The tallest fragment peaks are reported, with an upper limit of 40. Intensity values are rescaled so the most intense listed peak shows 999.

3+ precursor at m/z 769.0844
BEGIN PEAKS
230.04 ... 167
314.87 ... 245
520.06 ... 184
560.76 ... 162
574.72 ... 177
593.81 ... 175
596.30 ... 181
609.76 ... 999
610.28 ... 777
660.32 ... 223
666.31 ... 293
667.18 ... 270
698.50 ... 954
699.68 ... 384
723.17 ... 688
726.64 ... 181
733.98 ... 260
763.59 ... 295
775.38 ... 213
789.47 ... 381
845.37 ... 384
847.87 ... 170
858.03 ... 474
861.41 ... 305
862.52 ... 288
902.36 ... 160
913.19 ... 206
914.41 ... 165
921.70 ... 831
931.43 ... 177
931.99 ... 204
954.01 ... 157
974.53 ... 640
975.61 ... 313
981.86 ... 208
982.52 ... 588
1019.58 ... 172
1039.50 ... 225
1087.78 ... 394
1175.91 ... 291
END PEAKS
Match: GGDITFHGPHQAILYPIISLR (almost certain, 99%)
Theoretical neutral mass: 2304.2379 Da
Intensity explained: 53%
Backbone bonds with an ion: 11 of 20
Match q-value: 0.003
Peak assignments:
b3: 230.04
b11 2+: 574.72
b12 2+: 609.76
b13 2+: 666.31
y6: 698.50
y6 isotope: 699.68
b14 2+: 723.17
y14 2+: 789.47
y15 2+: 858.03
y7: 861.41
y16 2+: 931.99
y8: 974.53
y8 isotope: 975.61
y17 2+: 982.52
b10: 1019.58
y9: 1087.78

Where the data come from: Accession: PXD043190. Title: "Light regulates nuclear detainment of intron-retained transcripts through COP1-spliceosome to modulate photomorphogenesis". Sample organism: Arabidopsis thaliana. Sample details: genotype: DCS6 overexpression (YFP tag); treatment: immunoprecipitation bait DCS6 (YFP tag). The proteins underwent trypsin digestion. Recorded with HCD fragmentation (instrument: Orbitrap Fusion). Fragment tolerance: 0.5 m/z.